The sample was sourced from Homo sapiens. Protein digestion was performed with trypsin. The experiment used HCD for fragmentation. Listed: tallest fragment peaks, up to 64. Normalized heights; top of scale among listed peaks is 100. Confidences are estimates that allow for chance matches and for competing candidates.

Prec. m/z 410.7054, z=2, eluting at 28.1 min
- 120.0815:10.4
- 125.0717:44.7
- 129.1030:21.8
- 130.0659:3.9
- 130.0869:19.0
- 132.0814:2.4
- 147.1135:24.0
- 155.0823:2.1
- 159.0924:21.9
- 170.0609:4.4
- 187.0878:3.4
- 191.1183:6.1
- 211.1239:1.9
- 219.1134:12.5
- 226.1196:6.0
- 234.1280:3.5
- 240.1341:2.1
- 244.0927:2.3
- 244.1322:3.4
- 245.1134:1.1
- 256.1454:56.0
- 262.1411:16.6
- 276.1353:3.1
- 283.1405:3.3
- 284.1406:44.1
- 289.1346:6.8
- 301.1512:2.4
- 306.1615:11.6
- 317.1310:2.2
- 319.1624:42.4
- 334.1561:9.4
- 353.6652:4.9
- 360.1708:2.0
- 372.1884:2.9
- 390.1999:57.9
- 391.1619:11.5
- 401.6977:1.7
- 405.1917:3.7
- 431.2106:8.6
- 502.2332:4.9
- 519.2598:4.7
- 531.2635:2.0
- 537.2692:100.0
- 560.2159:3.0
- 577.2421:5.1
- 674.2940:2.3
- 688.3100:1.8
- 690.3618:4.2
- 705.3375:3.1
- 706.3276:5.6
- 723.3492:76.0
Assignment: PWFAGDK
Probability correct: 70%
Could also be: PWFAGN(deam)K, 20%
The fragments do not clearly separate these candidates.
Peaks accounted for, taking the likeliest candidate: 120.0815 [F immonium], 129.1030 [y1-H2O], 130.0869 [y1-NH3], 147.1135 [y1], 159.0924 [W immonium], 187.0878 [y4-NH3^2], 191.1183 [internal FA-CO], 219.1134 [internal FA], 244.0927 [internal AGD], 244.1322 [y2-H2O], 245.1134 [y2-NH3], 256.1454 [a2], 262.1411 [y2], 276.1353 [internal FAG], 284.1406 [b2], 301.1512 [y3-H2O], 306.1615 [internal WF-CO], 319.1624 [y3], 334.1561 [internal WF], 353.6652 [y6-NH3^2], 372.1884 [y4-H2O], 390.1999 [y4], 391.1619 [internal FAGD], 401.6977 [parent-H2O^2], 405.1917 [internal WFA], 431.2106 [b3], 519.2598 [y5-H2O], 537.2692 [y5], 674.2940 [b6], 705.3375 [y6-H2O], 706.3276 [y6-NH3], 723.3492 [y6]